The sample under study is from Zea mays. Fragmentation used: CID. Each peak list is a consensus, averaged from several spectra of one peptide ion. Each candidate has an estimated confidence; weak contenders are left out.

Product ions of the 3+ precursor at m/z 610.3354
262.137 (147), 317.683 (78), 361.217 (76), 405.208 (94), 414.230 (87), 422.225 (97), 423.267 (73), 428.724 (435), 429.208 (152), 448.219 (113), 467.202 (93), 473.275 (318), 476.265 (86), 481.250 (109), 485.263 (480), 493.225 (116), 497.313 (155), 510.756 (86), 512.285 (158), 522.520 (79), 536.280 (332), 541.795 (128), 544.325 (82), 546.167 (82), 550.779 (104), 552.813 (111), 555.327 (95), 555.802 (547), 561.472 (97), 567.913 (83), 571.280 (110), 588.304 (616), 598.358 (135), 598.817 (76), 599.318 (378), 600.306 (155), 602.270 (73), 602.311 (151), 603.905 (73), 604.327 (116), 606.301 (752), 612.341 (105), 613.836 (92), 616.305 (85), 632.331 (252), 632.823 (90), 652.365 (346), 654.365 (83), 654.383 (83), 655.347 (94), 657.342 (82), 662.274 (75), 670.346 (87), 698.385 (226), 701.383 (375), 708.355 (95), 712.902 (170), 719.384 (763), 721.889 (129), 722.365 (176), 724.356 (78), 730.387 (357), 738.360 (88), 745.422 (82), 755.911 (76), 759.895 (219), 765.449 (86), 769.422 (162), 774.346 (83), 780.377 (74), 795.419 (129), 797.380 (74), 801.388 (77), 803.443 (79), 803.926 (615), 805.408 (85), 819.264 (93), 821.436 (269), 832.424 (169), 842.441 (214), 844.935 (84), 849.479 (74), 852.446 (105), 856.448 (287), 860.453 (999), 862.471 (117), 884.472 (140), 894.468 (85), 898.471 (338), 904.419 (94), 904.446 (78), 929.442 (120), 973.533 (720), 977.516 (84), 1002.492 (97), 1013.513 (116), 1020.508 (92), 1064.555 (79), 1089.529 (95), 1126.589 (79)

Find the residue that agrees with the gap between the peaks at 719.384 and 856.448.
That is a gap of 137.064, so it matches histidine (H) (residue mass 137.059).

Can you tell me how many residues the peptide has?
Number of residues: 16.

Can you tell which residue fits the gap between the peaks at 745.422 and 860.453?
They sit 115.031 apart, and that matches aspartate (D) (residue mass 115.027).

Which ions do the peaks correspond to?
b7+	860.453
y7+	719.384
y6+	606.301
b8+	973.533
b9++	555.802
y9++	485.263
y8++	428.724
y8+	856.448
b7-H2O+	842.441
b4+	497.313
y2+	262.137
b5+	598.358
y5+	493.225
precursor-H2O+++	604.327
b10++	612.341
y9-H2O++	476.265
y11++	616.305
b6+	745.422
b13++	755.911

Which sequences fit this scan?
RLNLTFDLHILSSGDK [confident]

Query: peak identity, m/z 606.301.
m/z 606.301 corresponds to y6+, i.e. the last 6 residues (LSSGDK), charge 1+.